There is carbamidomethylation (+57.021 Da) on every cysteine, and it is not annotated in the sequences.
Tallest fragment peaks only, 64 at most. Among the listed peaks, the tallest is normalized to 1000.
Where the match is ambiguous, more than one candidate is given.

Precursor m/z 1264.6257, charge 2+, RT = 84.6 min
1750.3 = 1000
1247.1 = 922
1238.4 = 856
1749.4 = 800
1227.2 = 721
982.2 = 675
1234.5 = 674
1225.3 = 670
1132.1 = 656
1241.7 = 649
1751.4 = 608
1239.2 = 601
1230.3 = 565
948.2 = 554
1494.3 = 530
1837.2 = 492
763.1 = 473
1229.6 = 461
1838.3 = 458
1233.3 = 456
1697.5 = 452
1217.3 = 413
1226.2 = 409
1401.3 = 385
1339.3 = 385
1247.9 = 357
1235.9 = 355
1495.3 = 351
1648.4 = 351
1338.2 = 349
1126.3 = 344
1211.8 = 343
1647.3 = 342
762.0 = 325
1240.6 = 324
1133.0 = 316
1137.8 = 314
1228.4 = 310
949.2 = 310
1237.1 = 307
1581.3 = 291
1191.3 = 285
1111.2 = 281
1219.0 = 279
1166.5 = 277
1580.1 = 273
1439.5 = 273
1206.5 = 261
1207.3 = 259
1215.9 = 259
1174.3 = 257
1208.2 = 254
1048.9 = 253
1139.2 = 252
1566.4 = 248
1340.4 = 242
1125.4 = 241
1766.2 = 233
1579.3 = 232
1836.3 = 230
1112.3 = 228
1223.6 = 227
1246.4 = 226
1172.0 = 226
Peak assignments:
762.0 b7-NH3
763.1 y7
948.2 y9
949.2 y9 M+1
1048.9 y20(2+)
1111.2 y10
1112.3 y10 M+1
1225.3 y11
1226.2 y11 M+1
1338.2 y12
1494.3 y14
1495.3 y14 M+1
Sequence: FGNIEMSPSAGVLNYGQGLFEGLK
Probability: 0.90
Modified residues: none
Calculated monoisotopic mass: 2527.2417 Da
Error: -1.9 ppm
Matched intensity: 18%
Bond coverage: 7 of 23
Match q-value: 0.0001
Order taken from the database: F1-I4, E5-A10, G11-V12, G16-Q17, G18-K24

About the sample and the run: The proteins had been digested by trypsin. MS2 fragmentation method: CID. Low-resolution MS/MS; allow 0.5 m/z on fragment masses.